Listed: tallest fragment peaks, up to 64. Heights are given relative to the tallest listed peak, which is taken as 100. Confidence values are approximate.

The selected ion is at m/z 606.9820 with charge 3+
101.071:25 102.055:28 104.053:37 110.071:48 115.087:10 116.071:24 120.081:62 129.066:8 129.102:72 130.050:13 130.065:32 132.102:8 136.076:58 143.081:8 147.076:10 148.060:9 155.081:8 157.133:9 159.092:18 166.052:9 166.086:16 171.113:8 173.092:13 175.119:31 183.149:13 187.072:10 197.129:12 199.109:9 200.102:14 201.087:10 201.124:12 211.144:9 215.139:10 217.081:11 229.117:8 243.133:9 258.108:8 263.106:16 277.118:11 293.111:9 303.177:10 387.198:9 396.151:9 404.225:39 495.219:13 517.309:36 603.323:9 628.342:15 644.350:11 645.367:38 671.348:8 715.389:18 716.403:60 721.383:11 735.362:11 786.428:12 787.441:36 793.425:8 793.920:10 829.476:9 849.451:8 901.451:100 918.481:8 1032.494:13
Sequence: LRSWTAADMAAQITQR
ID confidence: 99%
Molecular formula: C77H127N25O24S
Calculated monoisotopic mass: 1817.9207 Da
Mass error: +1.9 ppm
Matched intensity: 42%
Backbone bonds with an ion: 11 of 15
Neutral mass: 1817.924 Da
Order not fixed by the main ion series: L1-T5
Assignments:
b8 901.45
y6 716.40
y3 404.23
y5 645.37
imm(M) 104.05
y4 517.31
y7 787.44
y1 175.12
imm(Q) 101.07
imm(W) 159.09
b6 715.39
y5-NH3 628.34
b9 1032.49
b7 786.43
b5 644.35
y2 303.18
y3-NH3 387.20
y8 918.48
internal AAD 258.11

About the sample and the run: The sample material stems from Homo sapiens. The sample: strain: EBV-transformed B-lymphoblastoid cell line; material: cells; medium: RPMI with 10% fetal calf serum; extract: HLA-DQ bound peptides, anti-DQ affinity purification and acid elution; method: nano-LC C18, Q Exactive data-dependent acquisition, positive mode. The fragmentation method was HCD.